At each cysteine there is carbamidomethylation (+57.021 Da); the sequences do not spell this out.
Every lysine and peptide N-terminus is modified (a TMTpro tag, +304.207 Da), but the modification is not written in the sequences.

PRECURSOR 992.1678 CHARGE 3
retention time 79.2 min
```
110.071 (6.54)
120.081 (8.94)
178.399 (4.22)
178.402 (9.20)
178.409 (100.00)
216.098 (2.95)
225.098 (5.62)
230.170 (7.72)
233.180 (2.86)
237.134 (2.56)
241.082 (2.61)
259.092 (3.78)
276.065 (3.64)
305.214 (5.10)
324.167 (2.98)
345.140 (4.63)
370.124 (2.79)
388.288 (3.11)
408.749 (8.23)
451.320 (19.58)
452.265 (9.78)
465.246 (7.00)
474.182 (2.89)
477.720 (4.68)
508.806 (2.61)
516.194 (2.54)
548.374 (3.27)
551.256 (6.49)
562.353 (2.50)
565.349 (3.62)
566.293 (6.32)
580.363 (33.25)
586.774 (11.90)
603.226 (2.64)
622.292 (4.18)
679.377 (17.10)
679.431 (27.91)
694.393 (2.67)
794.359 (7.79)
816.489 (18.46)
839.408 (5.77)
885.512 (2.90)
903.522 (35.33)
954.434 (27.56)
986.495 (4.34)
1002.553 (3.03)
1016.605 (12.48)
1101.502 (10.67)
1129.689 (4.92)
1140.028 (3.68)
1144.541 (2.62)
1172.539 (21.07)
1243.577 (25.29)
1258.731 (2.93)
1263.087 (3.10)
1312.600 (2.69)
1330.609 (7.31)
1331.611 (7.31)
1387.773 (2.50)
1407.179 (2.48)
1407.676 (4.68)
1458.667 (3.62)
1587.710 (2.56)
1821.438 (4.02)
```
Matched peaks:
| m/z | ion |
|---|---|
| 110.071 | H immonium |
| 120.081 | F immonium |
| 216.098 | int. SQ |
| 225.098 | int. SH |
| 237.134 | int. HV |
| 241.082 | int. EE-H2O |
| 259.092 | int. EE |
| 276.065 | int. CD |
| 305.214 | tag ion |
| 324.167 | int. SHV |
| 345.140 | int. SQE |
| 408.749 | y4++ |
| 451.320 | y1 |
| 452.265 | y5++ |
| 465.246 | b1 |
| 474.182 | int. SQEE |
| 508.806 | y6++ |
| 516.194 | int. QEEE |
| 562.353 | y2-H2O |
| 565.349 | y7++ |
| 566.293 | b2 |
| 580.363 | y2 |
| 679.377 | b3 |
| 679.431 | y3 |
| 694.393 | y9++ |
| 816.489 | y4 |
| 839.408 | b4 |
| 885.512 | y5-H2O |
| 903.522 | y5 |
| 954.434 | b5 |
| 986.495 | prec-NH3+++ |
| 1016.605 | y6 |
| 1101.502 | b6 |
| 1129.689 | y7 |
| 1144.541 | a7 |
| 1172.539 | b7 |
| 1243.577 | b8 |
| 1258.731 | y8 |
| 1312.600 | b9-H2O |
| 1330.609 | b9 |
| 1331.611 | b9 isotope |
| 1387.773 | y9 |
| 1458.667 | b10 |
| 1587.710 | b11 |
Plausible peptides:
- CTLCDFAASQEEELISHVEK	very high, 99%
PTMs: only the fixed ones
Calculated mass: 2973.4709 Da
Precursor error: +3.6 ppm
Source protein: Zinc finger protein 536 (ZNF536, O15090)
Precursor neutral mass: 2973.482 Da
Order not shown by the fragments: none

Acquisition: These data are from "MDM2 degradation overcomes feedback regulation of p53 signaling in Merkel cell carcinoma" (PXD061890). The biological source of the sample is Homo sapiens. Proteolytic enzyme: trypsin. Data were collected with HCD fragmentation on Orbitrap Fusion Lumos.